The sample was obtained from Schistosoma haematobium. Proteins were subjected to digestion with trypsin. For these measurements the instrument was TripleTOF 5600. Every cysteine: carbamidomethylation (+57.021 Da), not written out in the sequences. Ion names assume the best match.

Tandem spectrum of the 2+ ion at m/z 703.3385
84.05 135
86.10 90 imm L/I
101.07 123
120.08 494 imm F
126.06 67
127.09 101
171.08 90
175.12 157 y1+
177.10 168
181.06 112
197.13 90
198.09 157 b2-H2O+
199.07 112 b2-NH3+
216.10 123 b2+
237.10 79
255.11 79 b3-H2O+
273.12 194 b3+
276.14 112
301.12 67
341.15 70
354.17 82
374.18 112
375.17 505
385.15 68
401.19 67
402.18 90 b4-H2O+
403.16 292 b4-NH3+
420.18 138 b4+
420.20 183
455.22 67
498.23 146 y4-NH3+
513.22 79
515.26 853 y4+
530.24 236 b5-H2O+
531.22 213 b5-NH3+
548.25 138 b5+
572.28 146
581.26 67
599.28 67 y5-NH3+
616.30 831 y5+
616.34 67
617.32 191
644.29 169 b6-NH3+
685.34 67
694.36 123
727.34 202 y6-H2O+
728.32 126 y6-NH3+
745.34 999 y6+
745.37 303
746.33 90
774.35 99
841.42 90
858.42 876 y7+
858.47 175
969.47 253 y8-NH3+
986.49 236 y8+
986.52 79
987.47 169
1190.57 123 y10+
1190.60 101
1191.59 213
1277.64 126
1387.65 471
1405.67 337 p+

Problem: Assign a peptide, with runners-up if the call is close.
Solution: QSGFQIETPNER
Reliability: high, 99%